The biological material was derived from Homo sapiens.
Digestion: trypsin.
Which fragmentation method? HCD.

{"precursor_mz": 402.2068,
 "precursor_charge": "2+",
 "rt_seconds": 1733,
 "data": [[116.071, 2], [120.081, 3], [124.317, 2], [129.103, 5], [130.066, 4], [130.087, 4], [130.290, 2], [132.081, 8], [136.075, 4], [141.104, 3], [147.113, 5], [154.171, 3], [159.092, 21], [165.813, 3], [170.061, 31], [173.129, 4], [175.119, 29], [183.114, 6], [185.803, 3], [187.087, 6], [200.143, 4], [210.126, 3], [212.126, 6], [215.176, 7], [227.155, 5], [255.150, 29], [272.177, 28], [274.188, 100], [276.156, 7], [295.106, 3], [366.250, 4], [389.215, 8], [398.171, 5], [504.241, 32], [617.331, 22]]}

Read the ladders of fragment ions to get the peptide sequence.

Precursor: m/z 402.2068; charge: 2+; neutral mass: 802.399 Da.

From a start of water plus a proton (19.018), the y ions read from the C-terminal end:
y1 175.119: +156.101 = R
y2 274.188: +99.069 = V
y3 389.215: +115.027 = D
y4 504.241: +115.026 = D
y5 617.331: +113.090 = L/I
From: last y ion; to: whole peptide (MH+); difference: 186.08 = W

The peptide comes out as WIDDVR, calculated mass 802.397 Da. The steps do not tell L from I, so the letters chosen there are not shown by the ladders.

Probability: 0.99
Peak identities:
- 159.09: imm(W)
- 175.12: y(1)+
- 272.18: a(2)+
- 274.19: y(2)+
- 389.22: y(3)+
- 504.24: y(4)+
- 617.33: y(5)+